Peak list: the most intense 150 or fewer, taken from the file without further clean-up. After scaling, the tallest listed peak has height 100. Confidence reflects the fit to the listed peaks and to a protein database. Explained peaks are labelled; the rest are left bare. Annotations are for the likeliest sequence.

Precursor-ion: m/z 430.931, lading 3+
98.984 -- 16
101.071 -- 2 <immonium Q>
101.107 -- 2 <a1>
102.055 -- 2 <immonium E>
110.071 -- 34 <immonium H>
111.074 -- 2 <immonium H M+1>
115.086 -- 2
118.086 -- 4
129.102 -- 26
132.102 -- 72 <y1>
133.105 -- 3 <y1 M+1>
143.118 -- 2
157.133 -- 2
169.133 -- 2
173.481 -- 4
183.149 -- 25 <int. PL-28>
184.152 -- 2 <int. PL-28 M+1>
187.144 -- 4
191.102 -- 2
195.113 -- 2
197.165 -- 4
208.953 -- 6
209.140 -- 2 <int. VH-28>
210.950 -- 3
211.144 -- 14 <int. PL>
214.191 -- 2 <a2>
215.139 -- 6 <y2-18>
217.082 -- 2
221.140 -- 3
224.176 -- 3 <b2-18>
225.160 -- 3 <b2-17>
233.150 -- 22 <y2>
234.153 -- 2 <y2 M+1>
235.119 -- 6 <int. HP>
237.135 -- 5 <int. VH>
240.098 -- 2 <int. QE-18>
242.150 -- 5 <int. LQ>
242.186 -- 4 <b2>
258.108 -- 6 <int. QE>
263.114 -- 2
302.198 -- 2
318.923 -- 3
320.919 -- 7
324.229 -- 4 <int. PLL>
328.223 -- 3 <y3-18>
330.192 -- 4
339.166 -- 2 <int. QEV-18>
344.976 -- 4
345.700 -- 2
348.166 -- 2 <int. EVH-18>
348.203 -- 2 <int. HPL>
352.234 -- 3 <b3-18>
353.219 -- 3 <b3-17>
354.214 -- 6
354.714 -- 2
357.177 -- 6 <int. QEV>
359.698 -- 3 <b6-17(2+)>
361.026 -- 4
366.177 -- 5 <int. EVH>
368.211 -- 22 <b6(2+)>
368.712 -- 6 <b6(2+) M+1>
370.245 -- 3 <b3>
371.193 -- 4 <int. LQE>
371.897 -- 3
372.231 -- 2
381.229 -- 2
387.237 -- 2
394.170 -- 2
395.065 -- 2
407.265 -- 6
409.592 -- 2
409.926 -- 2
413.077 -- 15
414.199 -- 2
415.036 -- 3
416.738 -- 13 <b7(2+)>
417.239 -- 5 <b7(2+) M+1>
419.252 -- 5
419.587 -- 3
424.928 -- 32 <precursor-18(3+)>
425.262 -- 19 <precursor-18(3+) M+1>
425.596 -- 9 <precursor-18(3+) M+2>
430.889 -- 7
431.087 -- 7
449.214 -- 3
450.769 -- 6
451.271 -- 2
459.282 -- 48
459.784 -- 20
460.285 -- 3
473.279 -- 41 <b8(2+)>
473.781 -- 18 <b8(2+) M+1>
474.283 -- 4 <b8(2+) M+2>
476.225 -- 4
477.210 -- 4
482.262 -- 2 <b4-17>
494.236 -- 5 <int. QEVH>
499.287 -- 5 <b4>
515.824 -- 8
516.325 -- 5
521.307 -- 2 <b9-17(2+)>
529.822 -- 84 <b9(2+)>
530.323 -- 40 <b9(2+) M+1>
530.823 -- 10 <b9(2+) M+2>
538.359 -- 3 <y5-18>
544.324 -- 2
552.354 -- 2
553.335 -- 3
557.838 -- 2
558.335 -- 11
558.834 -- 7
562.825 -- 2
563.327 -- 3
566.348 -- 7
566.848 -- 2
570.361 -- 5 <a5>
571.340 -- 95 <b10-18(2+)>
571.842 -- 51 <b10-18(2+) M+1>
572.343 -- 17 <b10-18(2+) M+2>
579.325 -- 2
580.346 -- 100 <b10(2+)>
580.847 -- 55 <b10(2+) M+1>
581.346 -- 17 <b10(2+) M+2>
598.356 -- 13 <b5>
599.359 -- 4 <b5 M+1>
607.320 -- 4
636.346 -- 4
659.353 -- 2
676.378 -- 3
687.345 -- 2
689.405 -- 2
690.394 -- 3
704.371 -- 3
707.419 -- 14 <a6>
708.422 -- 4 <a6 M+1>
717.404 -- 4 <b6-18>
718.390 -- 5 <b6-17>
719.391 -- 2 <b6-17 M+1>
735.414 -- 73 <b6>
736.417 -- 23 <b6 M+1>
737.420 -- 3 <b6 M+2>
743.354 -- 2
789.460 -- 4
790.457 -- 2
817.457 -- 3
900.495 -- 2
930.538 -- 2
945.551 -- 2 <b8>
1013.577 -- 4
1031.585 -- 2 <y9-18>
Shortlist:
#1 KLQEVHPLLTL - very strong, 99%
Mods: none; Protein match: MAU2 chromatid cohesion factor homolog (MAU2, Q9Y6X3); Organism: Homo sapiens; Observed mass: 1289.771 Da; Residues the ladder does not order: K1-L2

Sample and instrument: This one is from Homo sapiens. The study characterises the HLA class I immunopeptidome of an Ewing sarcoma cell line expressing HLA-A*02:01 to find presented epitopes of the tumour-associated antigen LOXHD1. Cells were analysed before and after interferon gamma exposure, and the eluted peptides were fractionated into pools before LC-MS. Recorded for this sample: run type: fraction series; strain: SK-N-MC expressing HLA-A*02:01; material: cells; health: Ewing sarcoma; treatment: interferon gamma; dose: 100 IU/mL; time: 24 h; extract: HLA class I peptides (bb7.2 immunoprecipitation); fraction: 8. Note that the peptides were measured with no protease digestion. The spectra come from Orbitrap Fusion, and fragmentation was by HCD.